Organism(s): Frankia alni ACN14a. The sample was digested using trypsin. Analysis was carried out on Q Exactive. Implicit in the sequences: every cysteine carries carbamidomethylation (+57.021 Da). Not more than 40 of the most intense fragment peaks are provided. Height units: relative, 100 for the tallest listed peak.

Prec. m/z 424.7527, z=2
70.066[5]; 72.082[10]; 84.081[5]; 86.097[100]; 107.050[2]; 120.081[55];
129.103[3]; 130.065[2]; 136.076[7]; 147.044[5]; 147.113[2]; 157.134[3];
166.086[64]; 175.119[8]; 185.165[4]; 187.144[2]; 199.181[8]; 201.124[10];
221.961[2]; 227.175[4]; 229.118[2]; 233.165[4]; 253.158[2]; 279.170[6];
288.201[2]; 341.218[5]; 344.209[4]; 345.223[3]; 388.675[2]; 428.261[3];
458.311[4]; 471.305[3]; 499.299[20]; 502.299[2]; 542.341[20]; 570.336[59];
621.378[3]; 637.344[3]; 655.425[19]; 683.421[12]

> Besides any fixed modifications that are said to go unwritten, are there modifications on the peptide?
No, none to report.

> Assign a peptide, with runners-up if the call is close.
RSLAAALF, 98%

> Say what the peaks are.
86.097: Imm-L/I; 166.086: y1; 570.336: b6; 120.081: Imm-F; 542.341: a6; 499.299: b5; 655.425: a7; 683.421: b7; 201.124: int(SL); 279.170: y2; 428.261: b4; 471.305: a5

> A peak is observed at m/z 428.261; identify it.
The peak at m/z 428.261 belongs to b4, i.e. the first 4 residues (RSLA), charge 1+.

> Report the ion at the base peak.
That peak, m/z 86.097, is Imm-L/I: the immonium ion of leucine or isoleucine.